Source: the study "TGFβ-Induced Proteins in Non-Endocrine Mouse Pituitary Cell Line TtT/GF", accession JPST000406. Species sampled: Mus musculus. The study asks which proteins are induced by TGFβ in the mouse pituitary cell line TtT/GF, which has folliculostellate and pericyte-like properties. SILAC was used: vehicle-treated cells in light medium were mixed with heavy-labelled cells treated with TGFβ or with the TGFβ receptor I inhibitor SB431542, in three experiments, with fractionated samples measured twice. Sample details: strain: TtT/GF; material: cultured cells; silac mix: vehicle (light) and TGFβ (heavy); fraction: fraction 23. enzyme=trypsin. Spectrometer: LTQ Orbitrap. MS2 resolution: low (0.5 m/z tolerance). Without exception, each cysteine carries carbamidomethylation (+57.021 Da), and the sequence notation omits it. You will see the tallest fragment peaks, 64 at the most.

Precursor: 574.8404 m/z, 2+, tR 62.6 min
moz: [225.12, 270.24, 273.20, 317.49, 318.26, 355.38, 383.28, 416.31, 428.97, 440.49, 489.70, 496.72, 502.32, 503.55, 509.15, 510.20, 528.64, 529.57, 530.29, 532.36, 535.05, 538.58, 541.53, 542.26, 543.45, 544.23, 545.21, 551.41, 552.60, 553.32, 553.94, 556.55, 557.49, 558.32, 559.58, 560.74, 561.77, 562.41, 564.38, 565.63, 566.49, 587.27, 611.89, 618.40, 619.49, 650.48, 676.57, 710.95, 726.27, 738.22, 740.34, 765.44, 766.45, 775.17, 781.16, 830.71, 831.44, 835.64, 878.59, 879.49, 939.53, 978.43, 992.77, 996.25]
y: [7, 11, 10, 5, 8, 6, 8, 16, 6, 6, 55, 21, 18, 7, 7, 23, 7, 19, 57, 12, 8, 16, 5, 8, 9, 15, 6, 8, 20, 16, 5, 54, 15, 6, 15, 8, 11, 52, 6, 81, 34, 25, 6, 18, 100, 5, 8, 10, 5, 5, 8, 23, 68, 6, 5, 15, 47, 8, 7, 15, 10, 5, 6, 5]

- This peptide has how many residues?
  Its length is 12 residues.

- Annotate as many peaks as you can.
  b3	270.24
a4	355.38
b4	383.28
y9^2+	440.49
y10^2+	496.72
a5	502.32
b5	530.29
y6-H2O	544.23
y6-H2O iso1	545.21
y6	562.41
prec-H2O^2+	565.63
b6	587.27
y7	619.49
y8	766.45
y9	879.49
b10	939.53
b11-H2O	978.43
y10	992.77

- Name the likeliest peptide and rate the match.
  GVLLFGPPGTGK(+6) - firm, 99%

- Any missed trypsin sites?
  No missed cleavages.

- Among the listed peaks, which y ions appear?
  y6, y7, y8, y9 and y10.

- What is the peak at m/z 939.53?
  m/z 939.53, ion b10, the first 10 residues (GVLLFGPPGT), charge 1+.

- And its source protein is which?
  26S proteasome regulatory subunit 7 (Psmc2, P46471), residues 211 to 222.